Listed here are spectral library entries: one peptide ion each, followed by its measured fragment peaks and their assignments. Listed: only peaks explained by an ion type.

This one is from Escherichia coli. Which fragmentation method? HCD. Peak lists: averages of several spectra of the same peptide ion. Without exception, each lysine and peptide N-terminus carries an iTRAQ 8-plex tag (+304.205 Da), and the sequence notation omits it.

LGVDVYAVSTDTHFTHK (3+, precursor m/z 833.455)
Mz:1377.707, ab:136, label:y_9 / Mz:1121.661, ab:143, label:b_8 / Mz:1022.590, ab:259, label:b_7 / Mz:951.547, ab:182, label:b_6 / Mz:836.492, ab:248, label:y_4
Mz:788.483, ab:383, label:b_5 / Mz:689.421, ab:813, label:b_4 / Mz:574.388, ab:154, label:b_3 / Mz:537.804, ab:119, label:y_6²⁺ / Mz:475.319, ab:243, label:b_2
Mz:451.318, ab:714, label:y_1 / Mz:418.296, ab:535, label:b_1 / Mz:305.211, ab:388, label:intact tag / Mz:272.125, ab:113, label:int GVD / Mz:239.115, ab:165, label:int TH
Mz:157.098, ab:148, label:int GV / Mz:136.077, ab:548, label:immonium Y / Mz:110.072, ab:999, label:immonium H
ID confidence: confident

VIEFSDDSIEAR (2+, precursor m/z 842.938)
Mz:1281.607, ab:551, label:y_11 / Mz:1168.519, ab:251, label:y_10 / Mz:1110.573, ab:79, label:b_7 / Mz:1039.479, ab:236, label:y_9 / Mz:892.405, ab:116, label:y_8
Mz:690.348, ab:321, label:y_6 / Mz:646.409, ab:171, label:b_3 / Mz:575.319, ab:567, label:y_5 / Mz:517.366, ab:205, label:b_2 / Mz:404.281, ab:999, label:b_1
Mz:376.286, ab:189, label:a_1 / Mz:305.211, ab:313, label:intact tag / Mz:246.158, ab:619, label:y_2 / Mz:229.131, ab:86, label:y_2-NH3 / Mz:175.120, ab:590, label:y_1
Mz:158.093, ab:127, label:y_1-NH3
ID confidence: confident